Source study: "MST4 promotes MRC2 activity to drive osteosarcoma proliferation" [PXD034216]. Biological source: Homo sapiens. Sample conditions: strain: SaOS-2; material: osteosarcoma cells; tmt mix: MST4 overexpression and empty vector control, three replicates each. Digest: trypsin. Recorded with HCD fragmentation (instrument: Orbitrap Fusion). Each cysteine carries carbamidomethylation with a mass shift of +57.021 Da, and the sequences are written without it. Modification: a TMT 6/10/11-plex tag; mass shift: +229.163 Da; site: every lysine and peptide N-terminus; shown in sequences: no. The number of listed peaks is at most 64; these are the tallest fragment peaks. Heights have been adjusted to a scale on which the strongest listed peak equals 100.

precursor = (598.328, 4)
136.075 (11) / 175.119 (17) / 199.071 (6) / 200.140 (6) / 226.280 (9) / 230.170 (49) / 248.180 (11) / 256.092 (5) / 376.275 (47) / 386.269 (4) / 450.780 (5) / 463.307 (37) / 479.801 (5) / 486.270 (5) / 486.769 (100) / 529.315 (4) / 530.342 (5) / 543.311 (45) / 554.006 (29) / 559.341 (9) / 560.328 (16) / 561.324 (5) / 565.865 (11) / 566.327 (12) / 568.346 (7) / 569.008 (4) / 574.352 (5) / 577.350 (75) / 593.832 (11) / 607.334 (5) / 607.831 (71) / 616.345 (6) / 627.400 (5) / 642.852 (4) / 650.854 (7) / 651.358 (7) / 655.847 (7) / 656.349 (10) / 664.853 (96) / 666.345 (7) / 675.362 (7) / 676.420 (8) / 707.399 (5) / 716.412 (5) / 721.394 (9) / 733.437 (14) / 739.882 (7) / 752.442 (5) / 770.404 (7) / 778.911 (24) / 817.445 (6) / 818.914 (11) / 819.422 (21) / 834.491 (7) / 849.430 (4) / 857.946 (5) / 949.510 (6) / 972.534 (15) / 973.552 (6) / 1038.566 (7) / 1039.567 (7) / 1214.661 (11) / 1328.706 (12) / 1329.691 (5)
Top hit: RPTVSSDLENIDTGVNSK (confidence 99%)
Mods: only the fixed ones; Chemical formula: C95[13C]8H174N26[15N]2O36; Theoretical neutral mass: 2389.2855 Da; Matched intensity: 71%; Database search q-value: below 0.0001; Species: Homo sapiens; Precursor neutral mass: 2389.283 Da; Stretches of unproven order: P2-D7
Marked peaks: intact tag = 230.170; y1 = 376.275; b1 = 386.269; y2 = 463.307; b7++ = 486.769; b8++ = 543.311; y3-H2O = 559.341; y3-NH3 = 560.328; y3 = 577.350; precursor-H2O++++ = 593.832; b9++ = 607.831; b10-H2O++ = 655.847; b10-NH3++ = 656.349; b10++ = 664.853; y4 = 676.420; y5-NH3 = 716.412; b11++ = 721.394; y5 = 733.437; b12-NH3++ = 770.404; b12++ = 778.911; y6 = 834.491; b14-NH3++ = 849.430; b14++ = 857.946; y7 = 949.510; b7 = 972.534; b9 = 1214.661; b10 = 1328.706